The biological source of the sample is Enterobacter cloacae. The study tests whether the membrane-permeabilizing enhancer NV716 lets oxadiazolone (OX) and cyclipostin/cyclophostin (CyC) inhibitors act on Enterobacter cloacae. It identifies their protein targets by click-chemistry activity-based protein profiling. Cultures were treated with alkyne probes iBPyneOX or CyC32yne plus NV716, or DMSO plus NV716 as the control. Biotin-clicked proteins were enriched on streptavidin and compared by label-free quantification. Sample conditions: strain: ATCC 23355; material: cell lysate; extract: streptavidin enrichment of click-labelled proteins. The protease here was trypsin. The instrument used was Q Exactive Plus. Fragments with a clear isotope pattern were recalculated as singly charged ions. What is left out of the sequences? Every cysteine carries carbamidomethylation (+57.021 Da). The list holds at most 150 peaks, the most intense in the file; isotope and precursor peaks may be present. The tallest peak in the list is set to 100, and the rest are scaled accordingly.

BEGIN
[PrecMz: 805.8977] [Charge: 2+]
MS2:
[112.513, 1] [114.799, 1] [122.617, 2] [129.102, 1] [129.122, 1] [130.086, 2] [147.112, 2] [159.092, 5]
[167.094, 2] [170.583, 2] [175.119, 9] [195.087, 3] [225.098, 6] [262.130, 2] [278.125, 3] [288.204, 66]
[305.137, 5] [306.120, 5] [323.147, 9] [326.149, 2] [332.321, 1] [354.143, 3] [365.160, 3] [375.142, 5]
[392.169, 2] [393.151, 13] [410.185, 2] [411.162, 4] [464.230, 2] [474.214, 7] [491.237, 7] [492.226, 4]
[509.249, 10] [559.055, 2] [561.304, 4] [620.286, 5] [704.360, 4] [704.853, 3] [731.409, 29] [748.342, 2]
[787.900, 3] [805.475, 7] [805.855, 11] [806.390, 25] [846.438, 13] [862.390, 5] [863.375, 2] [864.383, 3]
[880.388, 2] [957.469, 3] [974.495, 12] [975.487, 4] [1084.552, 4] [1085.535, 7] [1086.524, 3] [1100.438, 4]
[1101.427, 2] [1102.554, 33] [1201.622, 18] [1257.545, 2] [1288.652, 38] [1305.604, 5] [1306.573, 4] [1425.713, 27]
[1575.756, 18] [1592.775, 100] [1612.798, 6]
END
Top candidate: QGHSVQQDGLTGDLR
Chance of being right: 99%
Elemental formula: C65H107N23O25 | Monoisotopic mass: 1609.7808 Da | Error: +0.0 ppm | Matched intensity: 60% | Precursor neutral mass: 1609.781 Da | Order not shown by the fragments: Q1-G2, G9-L10, T11-D13
Peak identities:
167.094 → int GH-CO
175.119 → y_1
195.087 → int GH
225.098 → int HS
288.204 → y_2
305.137 → b_3-H2O
306.120 → b_3-NH3
323.147 → b_3
392.169 → b_4-H2O
393.151 → b_4-NH3
410.185 → b_4
491.237 → b_5-H2O
492.226 → b_5-NH3
509.249 → b_5
561.304 → y_5
620.286 → b_6-NH3
704.360 → y_13-H2O^2+
704.853 → y_13-NH3^2+
731.409 → y_7
748.342 → b_7-NH3
846.438 → y_8
862.390 → b_8-H2O
863.375 → b_8-NH3
880.388 → b_8
957.469 → y_9-NH3
974.495 → y_9
1084.552 → y_10-H2O
1085.535 → y_10-NH3
1102.554 → y_10
1201.622 → y_11
1288.652 → y_12
1306.573 → b_13-NH3
1425.713 → y_13